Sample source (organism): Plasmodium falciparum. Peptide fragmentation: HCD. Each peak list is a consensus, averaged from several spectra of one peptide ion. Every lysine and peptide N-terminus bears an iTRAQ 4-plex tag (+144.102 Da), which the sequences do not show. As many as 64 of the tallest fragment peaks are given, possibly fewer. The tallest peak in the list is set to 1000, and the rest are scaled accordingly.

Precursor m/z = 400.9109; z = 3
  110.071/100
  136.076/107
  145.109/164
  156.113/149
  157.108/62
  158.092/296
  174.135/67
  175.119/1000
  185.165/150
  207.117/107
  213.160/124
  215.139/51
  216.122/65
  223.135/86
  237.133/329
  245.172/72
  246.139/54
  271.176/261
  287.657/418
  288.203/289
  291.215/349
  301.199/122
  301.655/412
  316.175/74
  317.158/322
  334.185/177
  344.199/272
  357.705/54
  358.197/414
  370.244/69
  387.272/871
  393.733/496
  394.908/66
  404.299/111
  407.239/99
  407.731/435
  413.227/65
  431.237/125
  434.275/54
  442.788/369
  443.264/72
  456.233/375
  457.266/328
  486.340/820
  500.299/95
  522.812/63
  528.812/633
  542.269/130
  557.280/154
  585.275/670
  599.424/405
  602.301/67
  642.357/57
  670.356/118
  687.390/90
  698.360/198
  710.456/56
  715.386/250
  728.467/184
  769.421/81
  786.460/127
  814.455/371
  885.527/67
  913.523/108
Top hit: GDRELVVLR
Confidence: very strong
Other possibilities: n/a
Mods: only the fixed ones | Residues whose order the peaks leave open: none
Peaks accounted for: 175.119 (y1) | 288.203 (y2) | 387.272 (y3) | 486.340 (y4) | 599.424 (y5) | 728.467 (y6) | 442.788 (y7^2) | 500.299 (y8^2) | 317.158 (b2) | 237.133 (b3^2) | 602.301 (b4) | 301.655 (b4^2) | 715.386 (b5) | 358.197 (b5^2) | 814.455 (b6) | 407.731 (b6^2) | 913.523 (b7) | 457.266 (b7^2) | 157.108 (y1-18) | 158.092 (y1-17) | 271.176 (y2-17) | 370.244 (y3-17) | 710.456 (y6-18) | 434.275 (y7-17^2) | 456.233 (b3-17) | 585.275 (b4-17) | 698.360 (b5-17) | 174.135 (a1) | 687.390 (a5) | 786.460 (a6) | 885.527 (a7) | 394.908 (p-18^3) | 185.165 (internal LV-28) | 213.160 (internal LV) | 145.109 (whole tag)